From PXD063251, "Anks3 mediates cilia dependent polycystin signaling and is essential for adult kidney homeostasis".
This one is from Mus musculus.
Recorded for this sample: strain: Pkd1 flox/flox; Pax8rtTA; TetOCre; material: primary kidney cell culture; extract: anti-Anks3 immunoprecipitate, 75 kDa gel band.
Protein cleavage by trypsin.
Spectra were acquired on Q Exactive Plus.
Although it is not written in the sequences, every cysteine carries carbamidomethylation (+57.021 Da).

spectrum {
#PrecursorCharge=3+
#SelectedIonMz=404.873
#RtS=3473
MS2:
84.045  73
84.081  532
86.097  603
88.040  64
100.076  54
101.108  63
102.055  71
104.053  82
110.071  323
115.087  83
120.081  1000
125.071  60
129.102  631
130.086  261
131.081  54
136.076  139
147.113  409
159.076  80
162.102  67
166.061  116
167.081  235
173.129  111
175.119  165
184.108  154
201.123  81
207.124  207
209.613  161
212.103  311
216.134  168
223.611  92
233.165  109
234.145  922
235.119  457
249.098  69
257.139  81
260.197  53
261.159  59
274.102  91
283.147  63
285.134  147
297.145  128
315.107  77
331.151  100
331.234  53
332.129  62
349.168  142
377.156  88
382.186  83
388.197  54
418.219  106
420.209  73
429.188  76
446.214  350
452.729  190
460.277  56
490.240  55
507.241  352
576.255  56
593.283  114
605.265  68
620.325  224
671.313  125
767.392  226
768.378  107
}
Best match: PNPHFLSADSK
ID confidence: very strong, 99%
Not ruled out: n/a
Modified residues: none; Formula: C54H81N15O17; Calculated mass: 1211.5935 Da; Intensity explained: 81%; Bond coverage: 9 of 10; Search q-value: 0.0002; Source protein: Ankyrin repeat and SAM domain-containing protein 3 (Anks3, Q9CZK6); Position in protein: 595-605; Taxon: Mus musculus; Neutral mass: 1211.597 Da; Residues whose order the peaks leave open: P1-N2
Interpreted peaks:
84.081 → imm(K-NH3)
86.097 → imm(L/I)
88.040 → imm(D)
101.108 → imm(K)
110.071 → imm(H)
120.081 → imm(F)
129.102 → y1-H2O
130.086 → y1-NH3
131.081 → internal SA-CO
147.113 → y1
159.076 → internal SA
173.129 → internal LS-CO
184.108 → a2
201.123 → internal LS
207.124 → internal PH-CO
212.103 → b2
216.134 → y2-H2O
223.611 → b4²⁺
233.165 → internal FL-CO
234.145 → y2
235.119 → internal PH
257.139 → internal HF-CO
261.159 → internal FL
274.102 → internal SAD
285.134 → internal HF
297.145 → b5²⁺
349.168 → y3
382.186 → internal PHF
388.197 → b7-H2O²⁺
418.219 → a4
420.209 → y4
429.188 → b4-NH3
446.214 → b4
452.729 → y8²⁺
490.240 → b9²⁺
507.241 → y5
576.255 → b5-NH3
593.283 → b5
620.325 → y6
767.392 → y7